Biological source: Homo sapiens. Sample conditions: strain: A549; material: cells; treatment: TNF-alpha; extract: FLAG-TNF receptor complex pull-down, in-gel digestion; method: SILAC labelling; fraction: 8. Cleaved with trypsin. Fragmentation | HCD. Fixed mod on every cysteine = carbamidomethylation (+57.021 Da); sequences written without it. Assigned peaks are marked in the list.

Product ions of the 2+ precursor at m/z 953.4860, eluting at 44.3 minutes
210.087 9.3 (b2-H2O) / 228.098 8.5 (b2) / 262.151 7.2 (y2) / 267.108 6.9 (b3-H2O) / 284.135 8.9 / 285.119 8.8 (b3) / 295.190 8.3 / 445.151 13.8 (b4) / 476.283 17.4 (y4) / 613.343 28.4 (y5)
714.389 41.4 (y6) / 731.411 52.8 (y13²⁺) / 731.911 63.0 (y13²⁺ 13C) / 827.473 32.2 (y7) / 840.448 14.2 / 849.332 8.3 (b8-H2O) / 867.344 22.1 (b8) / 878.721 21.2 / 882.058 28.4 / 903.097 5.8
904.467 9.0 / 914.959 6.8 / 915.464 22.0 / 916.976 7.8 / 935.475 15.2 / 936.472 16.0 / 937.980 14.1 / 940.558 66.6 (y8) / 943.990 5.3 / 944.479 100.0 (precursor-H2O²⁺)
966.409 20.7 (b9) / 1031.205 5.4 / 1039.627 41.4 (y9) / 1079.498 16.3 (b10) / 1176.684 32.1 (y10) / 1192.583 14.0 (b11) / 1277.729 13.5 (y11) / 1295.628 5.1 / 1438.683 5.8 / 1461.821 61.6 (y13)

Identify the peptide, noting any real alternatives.
[Acetyl]-GQGCPSTHVLLTHTISR [99%]

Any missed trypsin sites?
Zero.

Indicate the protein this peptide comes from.
Tumor necrosis factor (TNF, P01375), residues 142 to 158.

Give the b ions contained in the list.
b2, b3, b4, b8, b9, b10 and b11.